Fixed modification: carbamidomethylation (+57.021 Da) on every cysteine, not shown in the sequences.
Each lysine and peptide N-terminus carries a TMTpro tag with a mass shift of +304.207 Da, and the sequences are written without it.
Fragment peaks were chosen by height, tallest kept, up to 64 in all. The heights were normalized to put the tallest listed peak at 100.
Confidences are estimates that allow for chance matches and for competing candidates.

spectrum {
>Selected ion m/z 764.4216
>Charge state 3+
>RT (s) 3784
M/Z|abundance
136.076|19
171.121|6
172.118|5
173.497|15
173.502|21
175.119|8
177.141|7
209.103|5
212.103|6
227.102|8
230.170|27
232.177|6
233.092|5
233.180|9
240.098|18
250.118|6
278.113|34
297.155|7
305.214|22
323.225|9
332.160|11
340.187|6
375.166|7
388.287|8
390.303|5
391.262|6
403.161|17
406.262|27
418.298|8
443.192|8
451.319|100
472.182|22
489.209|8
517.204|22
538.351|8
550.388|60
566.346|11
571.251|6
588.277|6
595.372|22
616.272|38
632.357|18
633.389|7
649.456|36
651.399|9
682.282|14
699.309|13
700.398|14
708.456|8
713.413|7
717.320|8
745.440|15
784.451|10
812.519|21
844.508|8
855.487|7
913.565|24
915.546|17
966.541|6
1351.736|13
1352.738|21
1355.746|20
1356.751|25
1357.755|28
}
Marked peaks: 451.319 = y1 +K, 566.346 = y2 +D, 713.413 = y3 +F, 784.451 = y4 +A, 855.487 = y5 +A, 406.262 = b1 +T, 632.357 = b3 +PE, 745.440 = b4 +I, 844.508 = b5 +V, 915.546 = b6 +A, 340.187 = internal-PEI, 305.214 = whole tag
Proposed peptides:
1) TPEIVAPESAHAAFDK (99%)
PTMs: only the fixed ones; Formula: C91[13C]14H165N21[15N]4O31; Theoretical neutral mass: 2290.2454 Da; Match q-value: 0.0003

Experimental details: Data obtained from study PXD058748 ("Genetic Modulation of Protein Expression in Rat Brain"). The material is from Rattus norvegicus. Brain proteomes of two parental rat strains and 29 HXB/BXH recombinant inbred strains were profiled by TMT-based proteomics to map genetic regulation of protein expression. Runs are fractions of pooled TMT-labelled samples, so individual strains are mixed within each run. The sample: material: whole brain. Digestion: trypsin. Recorded with HCD fragmentation (instrument: Orbitrap Fusion).